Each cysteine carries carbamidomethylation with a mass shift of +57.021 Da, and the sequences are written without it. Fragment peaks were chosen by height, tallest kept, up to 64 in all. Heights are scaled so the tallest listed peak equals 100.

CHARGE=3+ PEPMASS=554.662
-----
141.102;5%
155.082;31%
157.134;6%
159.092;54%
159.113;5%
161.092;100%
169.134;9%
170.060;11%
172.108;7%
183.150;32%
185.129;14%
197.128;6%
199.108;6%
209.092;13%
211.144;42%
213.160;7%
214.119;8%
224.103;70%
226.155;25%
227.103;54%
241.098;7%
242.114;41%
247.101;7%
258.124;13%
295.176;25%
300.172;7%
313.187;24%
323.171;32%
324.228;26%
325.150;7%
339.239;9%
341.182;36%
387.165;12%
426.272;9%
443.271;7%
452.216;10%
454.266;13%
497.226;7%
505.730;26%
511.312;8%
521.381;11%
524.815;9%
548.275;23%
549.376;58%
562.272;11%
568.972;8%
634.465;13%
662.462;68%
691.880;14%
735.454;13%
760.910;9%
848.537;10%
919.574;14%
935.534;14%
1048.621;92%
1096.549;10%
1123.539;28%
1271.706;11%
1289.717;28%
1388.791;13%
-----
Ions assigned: [(155.082, "internal-PG"), (157.134, "internal-IA-28"), (159.092, "W immonium"), (161.092, "y_2"), (183.150, "a_2"), (185.129, "internal-IA"), (199.108, "internal-EP-28"), (209.092, "internal-EP-18"), (211.144, "b_2"), (213.160, "internal-VI"), (224.103, "internal-PGS-18"), (226.155, "internal-PK"), (227.103, "internal-EP"), (242.114, "internal-PGS"), (258.124, "internal-WA"), (300.172, "internal-IW"), (324.228, "internal-PII"), (339.239, "b_3"), (341.182, "internal-PGSV"), (387.165, "internal-WAE"), (454.266, "internal-PGSVI"), (521.381, "a_5"), (524.815, "b_9^2"), (549.376, "b_5"), (634.465, "a_6"), (662.462, "b_6"), (735.454, "internal-PKPIIW"), (848.537, "b_7"), (919.574, "b_8"), (1048.621, "b_9"), (1271.706, "b_12-18"), (1289.717, "b_12"), (1388.791, "b_13")]
Putative peptide: LPKPIIWAEPGSVIAA (almost certain)
Modifications: none
Theoretical neutral mass: 1660.9552 Da
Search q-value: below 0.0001
Precursor neutral mass: 1660.964 Da
Stretches of unproven order: L1-P2, P4-I5, P10-S12

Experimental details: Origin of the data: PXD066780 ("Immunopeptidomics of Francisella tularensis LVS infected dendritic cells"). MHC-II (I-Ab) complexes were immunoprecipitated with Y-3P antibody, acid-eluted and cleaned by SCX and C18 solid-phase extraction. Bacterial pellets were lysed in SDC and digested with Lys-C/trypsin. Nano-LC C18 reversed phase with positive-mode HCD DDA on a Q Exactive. Protease treatment was omitted before the peptides were measured. Mass spectrometer: Q Exactive.